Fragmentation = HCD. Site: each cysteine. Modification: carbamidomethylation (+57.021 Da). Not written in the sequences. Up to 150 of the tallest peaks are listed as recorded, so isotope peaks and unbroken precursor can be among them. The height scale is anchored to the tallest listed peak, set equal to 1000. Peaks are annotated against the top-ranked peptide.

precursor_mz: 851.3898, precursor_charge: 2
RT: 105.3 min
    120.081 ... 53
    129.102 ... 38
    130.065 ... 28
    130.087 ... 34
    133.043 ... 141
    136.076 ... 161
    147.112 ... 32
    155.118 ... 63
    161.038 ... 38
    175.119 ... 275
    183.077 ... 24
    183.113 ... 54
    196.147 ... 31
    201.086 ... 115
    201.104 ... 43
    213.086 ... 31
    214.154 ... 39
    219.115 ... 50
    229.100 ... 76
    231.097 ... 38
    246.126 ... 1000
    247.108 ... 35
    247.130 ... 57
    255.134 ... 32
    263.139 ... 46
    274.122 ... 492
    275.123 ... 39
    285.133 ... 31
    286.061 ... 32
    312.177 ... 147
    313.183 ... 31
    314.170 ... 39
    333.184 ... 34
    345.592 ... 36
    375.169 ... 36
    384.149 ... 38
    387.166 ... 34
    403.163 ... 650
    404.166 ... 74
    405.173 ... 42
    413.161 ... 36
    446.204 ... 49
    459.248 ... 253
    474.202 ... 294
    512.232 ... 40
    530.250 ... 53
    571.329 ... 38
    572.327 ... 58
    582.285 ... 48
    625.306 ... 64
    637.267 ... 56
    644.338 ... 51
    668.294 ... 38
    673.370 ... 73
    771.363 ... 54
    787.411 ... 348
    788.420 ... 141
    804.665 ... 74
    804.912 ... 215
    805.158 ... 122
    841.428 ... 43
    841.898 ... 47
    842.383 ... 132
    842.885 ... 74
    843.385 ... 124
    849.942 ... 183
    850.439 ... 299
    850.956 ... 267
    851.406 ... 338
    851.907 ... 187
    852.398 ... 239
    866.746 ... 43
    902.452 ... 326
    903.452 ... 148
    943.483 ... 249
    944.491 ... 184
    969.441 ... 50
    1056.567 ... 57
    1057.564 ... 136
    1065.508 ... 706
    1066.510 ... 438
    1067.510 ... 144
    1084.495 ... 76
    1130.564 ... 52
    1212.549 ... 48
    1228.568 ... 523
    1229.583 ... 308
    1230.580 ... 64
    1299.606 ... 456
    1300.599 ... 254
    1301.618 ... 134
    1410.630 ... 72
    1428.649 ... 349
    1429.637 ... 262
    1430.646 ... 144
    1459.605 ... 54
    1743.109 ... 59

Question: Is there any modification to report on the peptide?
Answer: No, there is none to report.

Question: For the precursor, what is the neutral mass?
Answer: Result 1700.765 Da; calc: (m/z − 1.00728) × 2.

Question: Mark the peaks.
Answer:
mz,ion
120.08,Imm-F
133.04,a1
136.08,Imm-Y
175.12,y1
183.08,internal EA-H2O
201.09,internal EA
246.13,a2
247.13,a2 M+1
274.12,b2
275.12,b2 M+1
285.13,internal FH
312.18,y2
313.18,y2 M+1
314.17,internal LEA
375.17,a3
403.16,b3
404.17,b3 M+1
405.17,b3 M+2
446.20,a4
459.25,y3
474.20,b4
572.33,y4
637.27,b5
673.37,y5
771.36,y12(2+)
787.41,y6
788.42,y6 M+1
842.38,parent-H2O(2+)
842.89,parent-H2O(2+) M+1
843.39,parent-H2O(2+) M+2
902.45,y7
903.45,y7 M+1
1065.51,y8
1066.51,y8 M+1
1067.51,y8 M+2
1228.57,y9
1299.61,y10
1300.60,y10 M+1
1410.63,y11-H2O
1428.65,y11

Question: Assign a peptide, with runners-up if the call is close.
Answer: CLEAYYDNTIFHR
Estimated probability: 99%